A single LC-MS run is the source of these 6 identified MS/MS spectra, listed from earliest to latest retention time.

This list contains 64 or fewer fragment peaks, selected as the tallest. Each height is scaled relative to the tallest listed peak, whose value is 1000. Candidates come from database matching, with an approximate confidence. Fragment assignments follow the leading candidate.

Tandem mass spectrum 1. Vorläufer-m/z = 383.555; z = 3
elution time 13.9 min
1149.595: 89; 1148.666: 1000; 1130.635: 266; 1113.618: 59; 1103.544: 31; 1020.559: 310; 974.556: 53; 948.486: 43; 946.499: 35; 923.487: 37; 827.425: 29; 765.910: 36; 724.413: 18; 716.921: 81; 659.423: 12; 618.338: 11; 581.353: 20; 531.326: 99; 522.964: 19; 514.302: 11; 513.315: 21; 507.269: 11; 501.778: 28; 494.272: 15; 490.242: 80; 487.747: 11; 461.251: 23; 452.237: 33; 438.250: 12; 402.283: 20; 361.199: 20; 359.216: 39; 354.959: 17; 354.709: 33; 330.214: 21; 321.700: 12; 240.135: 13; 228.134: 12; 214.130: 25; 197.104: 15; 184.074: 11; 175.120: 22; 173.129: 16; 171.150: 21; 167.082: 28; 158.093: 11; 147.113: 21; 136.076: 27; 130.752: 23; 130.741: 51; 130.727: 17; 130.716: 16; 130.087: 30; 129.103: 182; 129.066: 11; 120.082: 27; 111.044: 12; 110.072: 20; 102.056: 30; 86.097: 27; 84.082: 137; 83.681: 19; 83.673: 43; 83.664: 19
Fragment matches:
- y1 +K, 147.113
- y3 +RV, 402.283
- y4 +E, 531.326
- y5 +K, 659.423
- y5++, 330.214
- b2 +GR, 214.130
- b3 +F, 361.199
- b4 +E, 490.242
- b5 +K, 618.338
- b8++ +ERV, 501.778
- y1-H2O, 129.103
- y1-NH3, 130.087
- y4-H2O, 513.315
- y4-NH3, 514.302
- y5-NH3++, 321.700
- b2-NH3, 197.104
- imm K-NH3, 84.082
- imm E, 102.056
- imm F, 120.082
Best hit: GRFEKERVK (90%)
Cleavages seen: 6 of 8
Measured neutral mass: 1147.643 Da
Stretches of unproven order: G1-R2, R7-V8

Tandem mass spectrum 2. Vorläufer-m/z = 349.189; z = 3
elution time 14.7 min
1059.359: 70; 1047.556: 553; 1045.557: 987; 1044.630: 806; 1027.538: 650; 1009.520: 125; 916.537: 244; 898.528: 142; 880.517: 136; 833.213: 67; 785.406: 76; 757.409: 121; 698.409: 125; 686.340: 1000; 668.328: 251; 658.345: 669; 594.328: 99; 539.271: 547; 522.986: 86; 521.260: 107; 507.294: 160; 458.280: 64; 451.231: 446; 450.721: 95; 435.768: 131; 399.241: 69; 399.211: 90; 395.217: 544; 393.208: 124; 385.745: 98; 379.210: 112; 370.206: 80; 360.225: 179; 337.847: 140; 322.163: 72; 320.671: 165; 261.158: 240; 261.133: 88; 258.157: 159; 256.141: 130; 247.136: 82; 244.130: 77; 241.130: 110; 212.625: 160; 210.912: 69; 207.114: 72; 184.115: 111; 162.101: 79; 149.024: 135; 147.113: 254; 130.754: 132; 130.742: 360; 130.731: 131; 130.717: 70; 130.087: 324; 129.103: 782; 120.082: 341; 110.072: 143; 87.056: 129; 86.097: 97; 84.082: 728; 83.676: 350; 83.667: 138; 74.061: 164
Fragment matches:
- y1 +K, 147.113
- y1++, 74.061
- y2 +N, 261.158
- y3 +V, 360.225
- y4 +F, 507.294
- y5 +S, 594.328
- b2 +TR, 258.157
- b3 +H, 395.217
- b5 +GS, 539.271
- b6 +F, 686.340
- b7 +V, 785.406
- b7++, 393.208
- y1-H2O, 129.103
- y1-NH3, 130.087
- y2-NH3, 244.130
- b2-NH3, 241.130
- b5-H2O, 521.260
- b5-H2O++, 261.133
- b6-H2O, 668.328
- a6, 658.345
- a7, 757.409
- precursor, 1045.557
- imm K-NH3, 84.082
- imm N, 87.056
- imm H, 110.072
- imm F, 120.082
Best hit: TRHGSFVNK (99%)
Cleavages seen: 7 of 8
Measured neutral mass: 1044.545 Da
Stretches of unproven order: T1-R2

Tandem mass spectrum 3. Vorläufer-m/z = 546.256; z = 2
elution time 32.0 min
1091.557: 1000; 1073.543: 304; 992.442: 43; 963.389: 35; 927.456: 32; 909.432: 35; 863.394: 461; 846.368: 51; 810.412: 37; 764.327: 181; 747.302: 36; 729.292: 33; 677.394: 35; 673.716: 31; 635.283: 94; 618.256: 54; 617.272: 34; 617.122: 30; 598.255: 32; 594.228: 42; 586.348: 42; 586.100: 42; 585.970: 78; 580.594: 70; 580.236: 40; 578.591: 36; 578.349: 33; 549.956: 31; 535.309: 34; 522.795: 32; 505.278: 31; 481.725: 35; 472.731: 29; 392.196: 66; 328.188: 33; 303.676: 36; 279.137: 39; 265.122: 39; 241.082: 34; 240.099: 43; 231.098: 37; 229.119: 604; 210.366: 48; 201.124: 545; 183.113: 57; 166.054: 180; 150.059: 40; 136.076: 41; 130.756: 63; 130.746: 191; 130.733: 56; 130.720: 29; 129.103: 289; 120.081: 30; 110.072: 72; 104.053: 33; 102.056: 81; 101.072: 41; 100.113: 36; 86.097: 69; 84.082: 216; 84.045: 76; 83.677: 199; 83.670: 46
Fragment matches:
- y1 +M, 150.059
- y3 +NK, 392.196
- y5 +QD, 635.283
- y6 +E, 764.327
- y7 +V, 863.394
- y8 +E, 992.442
- b2 +VE, 229.119
- b3 +V, 328.188
- y5-H2O, 617.272
- y5-NH3, 618.256
- y6-NH3, 747.302
- y7-NH3, 846.368
- a2, 201.124
- imm E-H2O, 84.045
- imm K-NH3, 84.082
- imm Q, 101.072
- imm E, 102.056
- imm M, 104.053
Best hit: VEVEQDNKM (99%)
Cleavages seen: 6 of 8
Measured neutral mass: 1090.497 Da
Stretches of unproven order: Q5-D6, N7-K8

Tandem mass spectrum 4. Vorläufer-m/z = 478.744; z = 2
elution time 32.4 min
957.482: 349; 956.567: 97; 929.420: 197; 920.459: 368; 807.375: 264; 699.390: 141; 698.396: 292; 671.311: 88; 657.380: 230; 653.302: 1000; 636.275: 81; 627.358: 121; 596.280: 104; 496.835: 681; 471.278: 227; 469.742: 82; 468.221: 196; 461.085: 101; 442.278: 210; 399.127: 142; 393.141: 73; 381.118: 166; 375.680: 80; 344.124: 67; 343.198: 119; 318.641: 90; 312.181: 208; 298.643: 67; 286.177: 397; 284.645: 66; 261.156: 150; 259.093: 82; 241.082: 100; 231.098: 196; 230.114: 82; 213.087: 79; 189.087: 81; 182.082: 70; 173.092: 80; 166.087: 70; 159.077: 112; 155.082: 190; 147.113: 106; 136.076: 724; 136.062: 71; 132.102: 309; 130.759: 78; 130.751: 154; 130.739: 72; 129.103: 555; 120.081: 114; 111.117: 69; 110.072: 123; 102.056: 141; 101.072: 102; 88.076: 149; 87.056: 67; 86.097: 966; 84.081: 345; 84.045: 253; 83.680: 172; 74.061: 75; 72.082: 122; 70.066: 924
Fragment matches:
- y1 +L, 132.102
- y3 +PG, 286.177
- y4 +G, 343.198
- y6 +RQ, 627.358
- y7 +A, 698.396
- b2 +EE, 259.093
- b6, 671.311
- b2-H2O, 241.082
- b4-H2O, 468.221
- b5-H2O, 596.280
- b5-H2O++, 298.643
- b6-H2O, 653.302
- b7-H2O++, 375.680
- b8-H2O, 807.375
- a1, 102.056
- a2, 231.098
- precursor-H2O++, 469.742
- GP internal, 155.082
- imm P, 70.066
- imm E-H2O, 84.045
- imm L/I, 86.097
- imm Q, 101.072
Best hit: EEARQGPGL (99%)
Cleavages seen: 5 of 8
Measured neutral mass: 955.473 Da
Stretches of unproven order: R4-Q5, P7-G8

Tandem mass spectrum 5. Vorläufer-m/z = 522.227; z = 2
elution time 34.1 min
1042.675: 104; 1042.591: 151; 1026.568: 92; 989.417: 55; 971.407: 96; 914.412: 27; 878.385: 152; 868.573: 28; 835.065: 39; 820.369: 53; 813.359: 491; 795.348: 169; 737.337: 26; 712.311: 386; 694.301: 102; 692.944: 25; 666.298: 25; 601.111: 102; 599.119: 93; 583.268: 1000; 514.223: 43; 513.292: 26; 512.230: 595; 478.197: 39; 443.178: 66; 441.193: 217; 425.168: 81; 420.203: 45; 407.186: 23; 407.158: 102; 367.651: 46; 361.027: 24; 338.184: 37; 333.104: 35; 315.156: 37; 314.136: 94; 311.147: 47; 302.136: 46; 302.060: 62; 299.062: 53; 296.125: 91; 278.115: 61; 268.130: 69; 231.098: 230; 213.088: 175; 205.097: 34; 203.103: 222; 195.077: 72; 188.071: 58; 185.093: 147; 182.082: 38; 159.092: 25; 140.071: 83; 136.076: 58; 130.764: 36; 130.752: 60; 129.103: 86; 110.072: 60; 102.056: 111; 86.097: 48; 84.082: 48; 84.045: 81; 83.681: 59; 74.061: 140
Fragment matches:
- y1 +Y, 182.082
- y2 +R, 338.184
- y3 +C, 441.193
- y4 +A, 512.230
- y5 +A, 583.268
- y6 +E, 712.311
- y7 +T, 813.359
- y7++, 407.186
- y8 +T, 914.412
- b2 +ET, 231.098
- y6-H2O, 694.301
- y7-H2O, 795.348
- b2-H2O, 213.088
- b3-H2O, 314.136
- b4-H2O, 443.178
- a1, 102.056
- a2, 203.103
- TEA internal, 302.136
- imm T, 74.061
- imm E-H2O, 84.045
- imm Y, 136.076
Best hit: ETTEAACRY (99%)
Cleavages seen: 8 of 8
Measured neutral mass: 1042.439 Da
Stretches of unproven order: none

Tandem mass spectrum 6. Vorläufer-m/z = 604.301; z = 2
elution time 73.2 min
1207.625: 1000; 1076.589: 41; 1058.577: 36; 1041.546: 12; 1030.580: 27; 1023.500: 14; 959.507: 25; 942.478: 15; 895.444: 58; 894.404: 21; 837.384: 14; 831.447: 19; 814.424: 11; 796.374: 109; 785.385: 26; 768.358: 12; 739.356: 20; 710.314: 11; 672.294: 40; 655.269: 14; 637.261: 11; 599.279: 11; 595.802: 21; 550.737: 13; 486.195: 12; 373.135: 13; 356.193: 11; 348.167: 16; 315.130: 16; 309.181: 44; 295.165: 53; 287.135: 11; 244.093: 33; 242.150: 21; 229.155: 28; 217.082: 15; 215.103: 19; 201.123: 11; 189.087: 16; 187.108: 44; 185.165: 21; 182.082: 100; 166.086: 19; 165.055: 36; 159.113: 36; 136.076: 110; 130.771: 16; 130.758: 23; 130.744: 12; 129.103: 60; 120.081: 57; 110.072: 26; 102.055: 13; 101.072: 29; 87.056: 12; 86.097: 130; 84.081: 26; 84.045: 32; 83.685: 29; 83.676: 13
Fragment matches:
- y1 +Y, 182.082
- y2 +L, 295.165
- b2 +SV, 187.108
- b6, 672.294
- b7 +L, 785.385
- b6-NH3, 655.269
- b7-NH3, 768.358
- a2, 159.113
- NQL internal, 356.193
- NENQ internal, 486.195
- imm E-H2O, 84.045
- imm L/I, 86.097
- imm N, 87.056
- imm Q, 101.072
- imm E, 102.055
- imm Y, 136.076
Best hit: SVNENQLQLY (99%)
Cleavages seen: 5 of 9
Measured neutral mass: 1206.587 Da
Stretches of unproven order: S1-V2, N3-Q6

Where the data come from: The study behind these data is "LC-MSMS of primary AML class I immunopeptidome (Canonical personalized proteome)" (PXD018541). The sample was taken from Homo sapiens. Sample conditions: material: xenograft tumor from NSG mouse; clinical group: acute myeloid leukemia; extract: MHC class I peptides. Prep note: protease digestion skipped. MS used: Q Exactive HF.